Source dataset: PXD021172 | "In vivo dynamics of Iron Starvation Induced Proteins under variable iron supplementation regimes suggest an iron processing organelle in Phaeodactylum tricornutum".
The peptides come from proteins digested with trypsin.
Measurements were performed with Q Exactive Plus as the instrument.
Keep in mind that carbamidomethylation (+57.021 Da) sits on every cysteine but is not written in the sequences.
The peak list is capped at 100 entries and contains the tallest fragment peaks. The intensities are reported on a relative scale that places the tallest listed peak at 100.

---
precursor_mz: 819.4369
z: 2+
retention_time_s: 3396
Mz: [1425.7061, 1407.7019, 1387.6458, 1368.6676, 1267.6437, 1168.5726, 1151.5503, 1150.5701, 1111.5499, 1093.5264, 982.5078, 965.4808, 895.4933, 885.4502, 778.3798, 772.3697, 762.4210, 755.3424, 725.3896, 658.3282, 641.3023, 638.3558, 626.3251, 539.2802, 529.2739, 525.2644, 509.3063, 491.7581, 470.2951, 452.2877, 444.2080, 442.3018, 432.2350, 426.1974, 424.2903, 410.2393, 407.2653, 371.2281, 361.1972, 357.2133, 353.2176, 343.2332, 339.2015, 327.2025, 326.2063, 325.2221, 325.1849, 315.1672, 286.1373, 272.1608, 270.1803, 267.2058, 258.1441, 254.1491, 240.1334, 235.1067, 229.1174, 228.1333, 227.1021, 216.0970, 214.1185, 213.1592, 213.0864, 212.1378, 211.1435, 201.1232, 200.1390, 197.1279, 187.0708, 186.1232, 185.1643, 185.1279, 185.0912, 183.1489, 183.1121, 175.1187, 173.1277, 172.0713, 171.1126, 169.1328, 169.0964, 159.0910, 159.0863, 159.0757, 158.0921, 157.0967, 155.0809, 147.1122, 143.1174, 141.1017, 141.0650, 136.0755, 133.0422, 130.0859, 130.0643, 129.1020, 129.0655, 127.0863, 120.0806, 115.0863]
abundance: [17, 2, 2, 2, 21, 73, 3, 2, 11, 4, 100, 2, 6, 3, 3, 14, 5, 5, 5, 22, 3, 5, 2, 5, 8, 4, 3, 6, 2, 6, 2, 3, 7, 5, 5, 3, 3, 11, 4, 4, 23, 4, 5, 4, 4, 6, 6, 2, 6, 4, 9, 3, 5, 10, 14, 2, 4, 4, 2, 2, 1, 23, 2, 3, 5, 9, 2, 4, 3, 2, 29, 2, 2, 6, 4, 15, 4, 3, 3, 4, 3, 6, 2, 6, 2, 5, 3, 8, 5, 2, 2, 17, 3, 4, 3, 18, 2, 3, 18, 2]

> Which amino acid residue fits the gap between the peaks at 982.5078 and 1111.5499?
The interval measures 129.0421 and matches glutamate (E), residue mass 129.0426.

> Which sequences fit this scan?
VLGTVGEPINPEAWR [near certain]

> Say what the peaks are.
129.1020: VG-CO internal | 141.0650: GT-H2O internal | 143.1174: LG-CO internal | 157.0967: VG internal | 158.0921: y1-NH3+ | 159.0757: GT internal | 159.0910: immonium W | 171.1126: LG internal | 173.1277: TV-CO internal | 175.1187: y1+ | 183.1121: TV-H2O internal | 183.1489: PI-CO internal | 185.1643: a2+ | 187.0708: GE internal | 200.1390: IN-CO internal | 201.1232: TV internal | 211.1435: PI internal | 213.1592: b2+ | 227.1021: EP internal | 228.1333: IN internal | 240.1334: GTV-H2O internal | 254.1491: LGT-H2O internal | 258.1441: GTV internal | 270.1803: b3+ | 272.1608: LGT internal | 286.1373: VGE internal | 315.1672: GTVG internal | 325.1849: PIN internal | 343.2332: a4+ | 353.2176: b4-H2O+ | 361.1972: y2+ | 371.2281: b4+ | 432.2350: y3+ | 442.3018: a5+ | 452.2877: b5-H2O+ | 470.2951: b5+ | 491.7581: y8++ | 509.3063: b6-H2O+ | 641.3023: y5-NH3+ | 658.3282: y5+ | 755.3424: y6-NH3+ | 772.3697: y6+ | 885.4502: y7+ | 965.4808: y8-NH3+ | 982.5078: y8+ | 1111.5499: y9+ | 1150.5701: y10-H2O+ | 1151.5503: y10-NH3+ | 1168.5726: y10+ | 1267.6437: y11+ | 1407.7019: y13-H2O+ | 1425.7061: y13+

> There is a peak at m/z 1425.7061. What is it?
The annotation at m/z 1425.7061 is y13+, which stands for the last 13 residues (GTVGEPINPEAWR), charge 1+.

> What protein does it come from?
Acetyl-coenzyme A synthetase (PHATRDRAFT_22974, B7G9F0), residues 399 to 413.